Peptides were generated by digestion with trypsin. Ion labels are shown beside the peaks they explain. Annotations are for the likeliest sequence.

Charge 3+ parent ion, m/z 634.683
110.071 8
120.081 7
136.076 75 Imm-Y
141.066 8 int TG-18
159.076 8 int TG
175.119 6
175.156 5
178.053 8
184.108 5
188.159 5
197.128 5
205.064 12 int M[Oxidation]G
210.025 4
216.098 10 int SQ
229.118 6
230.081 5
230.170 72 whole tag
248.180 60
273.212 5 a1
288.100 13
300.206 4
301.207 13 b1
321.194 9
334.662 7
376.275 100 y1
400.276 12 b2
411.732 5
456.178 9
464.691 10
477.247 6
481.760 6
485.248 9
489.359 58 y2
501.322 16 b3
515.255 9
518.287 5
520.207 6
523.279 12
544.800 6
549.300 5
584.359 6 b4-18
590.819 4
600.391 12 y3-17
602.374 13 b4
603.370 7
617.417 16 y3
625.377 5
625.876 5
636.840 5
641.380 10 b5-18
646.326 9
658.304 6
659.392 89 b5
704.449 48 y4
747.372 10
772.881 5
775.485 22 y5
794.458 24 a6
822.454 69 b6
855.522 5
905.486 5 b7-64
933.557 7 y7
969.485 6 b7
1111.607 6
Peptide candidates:
1) [TMT6plex]-AVTTGYM[Oxidation]GTASQIK[TMT6plex], very high
Elemental formula: C77[13C]8H142N18[15N]2O26S
Calculated monoisotopic mass: 1901.0334 Da
Matched intensity: 69%
Precursor neutral mass: 1901.027 Da